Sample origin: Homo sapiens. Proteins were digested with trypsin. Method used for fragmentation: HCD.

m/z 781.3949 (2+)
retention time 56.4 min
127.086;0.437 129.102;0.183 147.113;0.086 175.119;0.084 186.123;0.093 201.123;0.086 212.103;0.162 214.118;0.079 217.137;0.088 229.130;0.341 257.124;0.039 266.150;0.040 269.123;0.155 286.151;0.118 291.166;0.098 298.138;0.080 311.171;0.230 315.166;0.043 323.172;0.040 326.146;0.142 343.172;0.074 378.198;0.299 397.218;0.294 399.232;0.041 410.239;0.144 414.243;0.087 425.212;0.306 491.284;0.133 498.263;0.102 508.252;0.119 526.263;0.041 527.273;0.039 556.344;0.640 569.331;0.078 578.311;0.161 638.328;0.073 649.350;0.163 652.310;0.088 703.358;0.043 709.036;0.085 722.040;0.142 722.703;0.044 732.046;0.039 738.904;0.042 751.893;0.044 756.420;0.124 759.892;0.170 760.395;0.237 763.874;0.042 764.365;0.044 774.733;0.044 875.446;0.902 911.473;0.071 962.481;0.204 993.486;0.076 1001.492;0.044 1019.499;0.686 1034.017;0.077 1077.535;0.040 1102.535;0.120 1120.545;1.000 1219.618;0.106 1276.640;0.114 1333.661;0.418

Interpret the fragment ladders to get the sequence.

The neutral mass calculated from the precursor m/z 781.3949 and charge 2+ is 1560.775 Da.

Stepping through the y ions from the C-terminus, beginning from water plus a proton (19.018):
y1 147.113: +128.095 = K
y3 291.166: +144.053 = possibly G + S (order not shown)
y4 378.198: +87.032 = S
y5 491.284: +113.086 = L/I
y6 578.311: +87.027 = S
y7 649.350: +71.039 = A
y9 875.446: +226.096 = possibly E + P (order not shown)
y10 962.481: +87.035 = S
y11 1019.499: +57.018 = G
y12 1120.545: +101.046 = T
y13 1219.618: +99.073 = V
y14 1276.640: +57.022 = G
y15 1333.661: +57.021 = G
End of the y ladder to MH+: 228.12 = possibly D + L/I, or E + V (order not shown)

In the b series, reading runs from the N-terminus and begins at a proton (1.007):
b2 229.130: +228.123 = possibly D + L/I, or E + V (order not shown)
b3 286.151: +57.021 = G
b4 343.172: +57.021 = G

These steps get as far as {228.123}GGVTGS{226.096}ASLS{144.053}K, leaving the gaps open. L is written for L/I.

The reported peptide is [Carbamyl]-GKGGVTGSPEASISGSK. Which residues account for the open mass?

[Carbamyl]-GK weighs 228.122, for the gap of 228.123.
PE weighs 226.095, for the gap of 226.096.
GS weighs 144.053, for the gap of 144.053.
Its calculated mass is 1560.774 Da, and the precursor gives 1560.775.

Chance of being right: 0.90
Other possibilities: GK[Carbamyl]GGVTGSPEASISGSK (confidence 0.05)
Assigned peaks under the best match:
- y12, 1120.545
- y9, 875.446
- y11, 1019.499
- y15, 1333.661
- b2, 229.130
- b5-NH3, 425.212
- y4, 378.198
- y10, 962.481
- y1-H2O, 129.102
- y7, 649.350
- b2-NH3, 212.103
- y6, 578.311
- b3-NH3, 269.123
- b4-NH3, 326.146
- y5, 491.284
- y12-H2O, 1102.535
- b3, 286.151
- y14, 1276.640
- y13, 1219.618
- y3, 291.166
- internal-KG, 186.123
- internal-VT, 201.123
- y1, 147.113
- internal-PEA, 298.138
- internal-GGV, 214.118
- b4, 343.172
- y11-H2O, 1001.492
- internal-GGVT, 315.166
- b6-NH3, 526.263